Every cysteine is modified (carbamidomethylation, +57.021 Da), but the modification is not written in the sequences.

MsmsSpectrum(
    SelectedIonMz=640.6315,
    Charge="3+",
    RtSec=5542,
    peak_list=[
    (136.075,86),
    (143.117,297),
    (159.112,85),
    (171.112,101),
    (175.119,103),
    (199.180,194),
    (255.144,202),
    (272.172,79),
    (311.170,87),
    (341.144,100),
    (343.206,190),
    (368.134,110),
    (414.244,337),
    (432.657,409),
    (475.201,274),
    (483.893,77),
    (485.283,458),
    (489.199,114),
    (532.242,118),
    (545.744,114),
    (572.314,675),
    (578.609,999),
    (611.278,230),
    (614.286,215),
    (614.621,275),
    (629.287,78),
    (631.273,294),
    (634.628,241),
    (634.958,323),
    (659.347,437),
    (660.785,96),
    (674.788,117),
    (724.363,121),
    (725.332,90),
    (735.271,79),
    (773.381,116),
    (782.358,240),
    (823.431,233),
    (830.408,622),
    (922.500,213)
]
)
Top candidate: ADGINPEELLGNSSAAAPR and a calcium ion in place of two protons (+37.947 Da), position not fixed by the fragments (highly likely)
Peak annotations:
y(1): 175.12
y(2): 272.17
y(3): 343.21
y(4): 414.24
y(5): 485.28
y(6): 572.31
y(7): 659.35
y(8): 773.38
y(9): 830.41
y(14)++: 725.33
y(15)++: 782.36
y(17)+++: 578.61
b(7): 735.27
y(2)-NH3: 255.14
p-H2O+++: 634.63
p-NH3+++: 634.96
internal GI-CO: 143.12
internal GI: 171.11
internal AAAP: 311.17

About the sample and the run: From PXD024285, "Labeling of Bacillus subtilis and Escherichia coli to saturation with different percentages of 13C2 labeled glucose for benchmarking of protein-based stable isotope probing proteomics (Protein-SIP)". Species in the dataset: Escherichia coli and Bacillus subtilis subsp. subtilis 6051-HGW. Conditions of this sample: strain: K12; material: cells; medium: M9 minimal medium with glucose; treatment: glucose-2-13C labeling; dose: 0% 13C2 glucose (natural abundance). Proteolysis was carried out with trypsin. Fragment spectra were generated by HCD and measured on Q Exactive Plus.